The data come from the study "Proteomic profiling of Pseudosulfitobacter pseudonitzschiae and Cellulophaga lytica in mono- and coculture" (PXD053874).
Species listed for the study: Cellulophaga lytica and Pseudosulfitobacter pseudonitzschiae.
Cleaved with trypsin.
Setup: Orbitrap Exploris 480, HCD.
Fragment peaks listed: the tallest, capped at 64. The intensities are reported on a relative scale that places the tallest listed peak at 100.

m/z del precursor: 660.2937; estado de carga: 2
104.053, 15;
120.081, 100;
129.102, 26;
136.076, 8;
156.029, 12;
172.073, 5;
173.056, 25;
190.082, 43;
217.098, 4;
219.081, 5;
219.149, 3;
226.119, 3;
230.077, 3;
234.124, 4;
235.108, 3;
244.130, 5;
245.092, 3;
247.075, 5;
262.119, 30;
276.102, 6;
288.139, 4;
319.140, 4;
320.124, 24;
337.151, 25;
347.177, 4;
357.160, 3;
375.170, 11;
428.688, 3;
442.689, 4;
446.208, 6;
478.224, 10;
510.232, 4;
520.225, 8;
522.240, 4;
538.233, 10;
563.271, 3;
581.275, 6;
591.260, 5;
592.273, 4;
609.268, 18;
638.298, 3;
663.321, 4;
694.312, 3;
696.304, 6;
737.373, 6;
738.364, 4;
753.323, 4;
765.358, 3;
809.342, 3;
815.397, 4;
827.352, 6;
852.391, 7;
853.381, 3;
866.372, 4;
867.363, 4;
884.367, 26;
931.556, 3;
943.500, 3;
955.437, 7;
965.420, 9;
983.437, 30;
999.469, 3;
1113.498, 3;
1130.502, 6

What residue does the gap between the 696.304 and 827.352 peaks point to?
The difference is 131.048, which corresponds to methionine (M), residue mass 131.040.

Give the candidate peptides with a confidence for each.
{"MDKYASMGVFNG": "secure"}

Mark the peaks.
190.082,y2+
337.151,y3+
247.075,b2+
375.170,b3+
538.233,b4+
609.268,b5+
696.304,b6+
827.352,b7+
884.367,b8+
442.689,b8++
983.437,b9+
1130.502,b10+
172.073,y2-H2O+
173.056,y2-NH3+
319.140,y3-H2O+
320.124,y3-NH3+
357.160,b3-H2O+
520.225,b4-H2O+
591.260,b5-H2O+
809.342,b7-H2O+
965.420,b9-H2O+
219.081,a2+
347.177,a3+
581.275,a5+
955.437,a9+
234.124,FN-CO internal
235.108,YA internal
244.130,DK internal
262.119,FN internal
276.102,SMG internal
288.139,MGV internal
104.053,Imm-M
120.081,Imm-F
136.076,Imm-Y